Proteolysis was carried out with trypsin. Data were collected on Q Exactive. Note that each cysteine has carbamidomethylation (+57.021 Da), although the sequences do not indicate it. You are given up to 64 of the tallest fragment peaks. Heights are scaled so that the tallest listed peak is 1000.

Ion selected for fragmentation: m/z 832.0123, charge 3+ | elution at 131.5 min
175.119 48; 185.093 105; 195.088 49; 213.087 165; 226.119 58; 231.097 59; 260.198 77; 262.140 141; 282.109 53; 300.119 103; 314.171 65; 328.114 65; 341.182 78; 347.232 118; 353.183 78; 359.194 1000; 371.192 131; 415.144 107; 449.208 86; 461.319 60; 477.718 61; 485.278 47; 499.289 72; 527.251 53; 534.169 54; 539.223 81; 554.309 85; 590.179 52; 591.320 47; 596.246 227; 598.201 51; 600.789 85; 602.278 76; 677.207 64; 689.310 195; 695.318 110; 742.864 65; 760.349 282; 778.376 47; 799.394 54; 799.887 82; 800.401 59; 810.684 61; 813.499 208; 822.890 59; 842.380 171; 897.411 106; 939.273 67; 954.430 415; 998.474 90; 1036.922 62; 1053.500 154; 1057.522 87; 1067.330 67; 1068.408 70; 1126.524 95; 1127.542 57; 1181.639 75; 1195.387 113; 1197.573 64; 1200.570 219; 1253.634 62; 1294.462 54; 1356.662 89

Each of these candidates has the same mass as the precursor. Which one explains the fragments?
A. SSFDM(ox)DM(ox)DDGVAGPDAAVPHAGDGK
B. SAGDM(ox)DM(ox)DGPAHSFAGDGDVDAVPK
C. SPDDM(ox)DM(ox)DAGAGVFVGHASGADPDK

C, SPDDM(ox)DM(ox)DAGAGVFVGHASGADPDK. A count of matched b and y ions gives 0 for A, 1 for B and 25 for C.

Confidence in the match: 98%
Assigned peaks: 262.14 is y2; 359.19 is y3; 602.28 is y6; 689.31 is y7; 760.35 is y8; 897.41 is y9; 449.21 is y9++; 954.43 is y10; 477.72 is y10++; 1053.50 is y11; 527.25 is y11++; 1200.57 is y12; 600.79 is y12++; 1356.66 is y14; 742.86 is y16++; 778.38 is y17++; 185.09 is b2; 300.12 is b3; 415.14 is b4; 677.21 is b6; 939.27 is b8; 1067.33 is b10; 1195.39 is b12; 1294.46 is b13; 1068.41 is b22++; 341.18 is y3-H2O; 282.11 is b3-H2O; 195.09 is int(GH); 213.09 is int(PD); 328.11 is int(PDD); 590.18 is int(PDDM(ox)D)